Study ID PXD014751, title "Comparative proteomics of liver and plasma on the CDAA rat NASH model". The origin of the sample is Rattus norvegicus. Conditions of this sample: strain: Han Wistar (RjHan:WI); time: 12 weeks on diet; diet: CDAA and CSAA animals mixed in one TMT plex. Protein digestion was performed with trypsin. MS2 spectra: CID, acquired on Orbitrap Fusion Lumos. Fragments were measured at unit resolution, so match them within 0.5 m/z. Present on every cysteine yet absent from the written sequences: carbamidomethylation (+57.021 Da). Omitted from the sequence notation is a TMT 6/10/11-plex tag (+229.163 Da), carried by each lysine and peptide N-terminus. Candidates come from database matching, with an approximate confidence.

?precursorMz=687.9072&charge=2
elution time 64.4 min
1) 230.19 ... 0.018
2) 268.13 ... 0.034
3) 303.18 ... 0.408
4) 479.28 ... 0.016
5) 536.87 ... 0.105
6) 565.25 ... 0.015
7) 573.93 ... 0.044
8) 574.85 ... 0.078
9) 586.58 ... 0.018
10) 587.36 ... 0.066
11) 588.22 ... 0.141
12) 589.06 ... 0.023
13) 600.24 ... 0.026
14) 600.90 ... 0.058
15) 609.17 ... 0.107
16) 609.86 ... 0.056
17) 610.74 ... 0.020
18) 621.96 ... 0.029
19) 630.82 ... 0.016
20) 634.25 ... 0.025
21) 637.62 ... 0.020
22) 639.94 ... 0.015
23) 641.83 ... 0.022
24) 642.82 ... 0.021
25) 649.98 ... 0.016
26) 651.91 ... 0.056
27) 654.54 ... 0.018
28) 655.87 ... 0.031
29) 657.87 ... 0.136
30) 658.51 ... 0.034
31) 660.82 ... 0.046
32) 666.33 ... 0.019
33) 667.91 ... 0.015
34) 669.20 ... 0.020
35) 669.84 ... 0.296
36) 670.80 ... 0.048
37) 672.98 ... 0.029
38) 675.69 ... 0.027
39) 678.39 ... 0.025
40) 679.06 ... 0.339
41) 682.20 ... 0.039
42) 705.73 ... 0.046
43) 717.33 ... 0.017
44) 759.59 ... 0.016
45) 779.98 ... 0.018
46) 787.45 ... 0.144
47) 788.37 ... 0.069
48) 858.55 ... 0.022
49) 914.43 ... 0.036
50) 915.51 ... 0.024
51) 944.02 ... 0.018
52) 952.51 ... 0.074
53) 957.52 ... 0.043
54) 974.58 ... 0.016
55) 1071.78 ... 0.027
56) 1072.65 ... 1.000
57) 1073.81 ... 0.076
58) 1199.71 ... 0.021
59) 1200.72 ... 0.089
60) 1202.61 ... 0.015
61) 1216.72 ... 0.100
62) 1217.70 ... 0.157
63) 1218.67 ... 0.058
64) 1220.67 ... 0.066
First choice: KAEAVDGAR (0.99)
Molecular formula: C53[13C]8H105N15[15N]2O18 | Calculated mass: 1373.8033 Da | Explained intensity: 53% | Backbone bonds with an ion: 7 of 8 | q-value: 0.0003 | Protein match: Gamma-butyrobetaine dioxygenase (Bbox1, Q9QZU7) | Neutral mass: 1373.800 Da | Order taken from the database: G7-A8
Fragment matches:
303.18 y3
536.87 b6++
587.36 b1
588.22 y6
589.06 y6 13C
658.51 b2
679.06 precursor-H2O++
787.45 b3
858.55 b4
957.52 b5
1072.65 b6
1073.81 b6 13C
1200.72 b8